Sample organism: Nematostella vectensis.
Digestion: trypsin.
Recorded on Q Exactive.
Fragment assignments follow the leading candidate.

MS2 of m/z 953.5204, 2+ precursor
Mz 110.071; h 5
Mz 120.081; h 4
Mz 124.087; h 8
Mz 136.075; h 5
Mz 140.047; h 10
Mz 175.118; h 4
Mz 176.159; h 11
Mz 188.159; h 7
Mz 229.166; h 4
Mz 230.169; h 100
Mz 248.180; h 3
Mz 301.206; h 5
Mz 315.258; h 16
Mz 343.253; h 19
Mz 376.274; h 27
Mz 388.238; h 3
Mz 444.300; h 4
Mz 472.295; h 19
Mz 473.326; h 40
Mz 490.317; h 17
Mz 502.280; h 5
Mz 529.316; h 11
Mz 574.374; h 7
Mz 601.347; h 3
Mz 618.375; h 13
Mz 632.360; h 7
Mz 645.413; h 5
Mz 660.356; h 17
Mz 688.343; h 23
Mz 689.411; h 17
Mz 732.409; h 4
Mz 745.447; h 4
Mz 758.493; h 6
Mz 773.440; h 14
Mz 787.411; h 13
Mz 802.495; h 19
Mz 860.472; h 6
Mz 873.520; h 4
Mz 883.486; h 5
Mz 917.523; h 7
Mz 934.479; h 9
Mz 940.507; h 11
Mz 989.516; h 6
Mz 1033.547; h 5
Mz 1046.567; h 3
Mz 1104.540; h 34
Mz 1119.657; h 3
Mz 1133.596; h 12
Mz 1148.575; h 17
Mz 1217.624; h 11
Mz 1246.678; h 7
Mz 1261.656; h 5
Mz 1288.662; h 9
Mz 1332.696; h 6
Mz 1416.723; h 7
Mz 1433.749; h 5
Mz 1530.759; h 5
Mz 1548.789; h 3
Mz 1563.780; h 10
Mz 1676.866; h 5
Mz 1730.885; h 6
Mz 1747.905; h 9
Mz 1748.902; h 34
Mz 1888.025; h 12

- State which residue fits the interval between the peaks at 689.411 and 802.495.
  The residue matching the gap of 113.084 is leucine or isoleucine (L/I), residue mass 113.084.

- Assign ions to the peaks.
  230.17 tag ion, 315.26 a1, 343.25 b1, 376.27 y1, 444.30 a2, 472.30 b2, 490.32 y2, 529.32 b3, 601.35 y3-NH3, 618.38 y3, 632.36 a4, 660.36 b4, 689.41 y4, 745.45 a5, 773.44 b5, 802.50 y5, 860.47 b6, 917.52 y6, 989.52 b7, 1046.57 y7, 1104.54 b8, 1133.60 y8, 1217.62 b9, 1246.68 y9, 1288.66 b10, 1416.72 b11, 1530.76 b12, 1563.78 y12

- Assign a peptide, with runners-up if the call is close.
  [+229.1629]-IEGMLSEDIAQNK[+229.1629], 99%